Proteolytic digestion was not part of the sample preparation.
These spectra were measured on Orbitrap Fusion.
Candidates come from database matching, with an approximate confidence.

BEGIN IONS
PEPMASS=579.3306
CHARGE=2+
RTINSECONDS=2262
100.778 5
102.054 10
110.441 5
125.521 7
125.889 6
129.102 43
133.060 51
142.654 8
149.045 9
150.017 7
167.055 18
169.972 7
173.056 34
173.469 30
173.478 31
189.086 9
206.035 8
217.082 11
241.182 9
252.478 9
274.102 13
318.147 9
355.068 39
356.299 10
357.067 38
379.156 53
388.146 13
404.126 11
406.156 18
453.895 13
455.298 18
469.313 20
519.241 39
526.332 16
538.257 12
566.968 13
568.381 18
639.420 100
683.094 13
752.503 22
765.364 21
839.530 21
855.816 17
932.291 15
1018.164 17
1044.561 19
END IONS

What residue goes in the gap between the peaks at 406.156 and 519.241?
The peaks are 113.085 apart, matching leucine or isoleucine (L/I) with residue mass 113.084.

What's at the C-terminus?
Asparagine, N.

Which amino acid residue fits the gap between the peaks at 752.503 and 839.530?
Measured gap 87.027 versus residue mass 87.032: a match to serine (S).

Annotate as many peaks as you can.
y1 +N: 133.060
y4 +SEG: 406.156
y5 +I: 519.241
y11: 1044.561
b5: 469.313
b6 +G: 526.332
b7 +I: 639.420
b8 +I: 752.503
b9 +S: 839.530
y2-NH3: 173.056
y4-H2O: 388.146
int SEG: 274.102
imm E: 102.054

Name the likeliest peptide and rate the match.
IAKGVGIISEGN - confident, 99%

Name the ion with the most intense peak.
The signal at m/z 639.420 corresponds to b7, namely the first 7 residues (IAKGVGI), charge 1+.

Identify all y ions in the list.
y1, y4, y5 and y11.

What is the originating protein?
Sodium/potassium-transporting ATPase subunit alpha-1 (ATP1A1, P05023), residues 627 to 638 (shared; other genes: 2).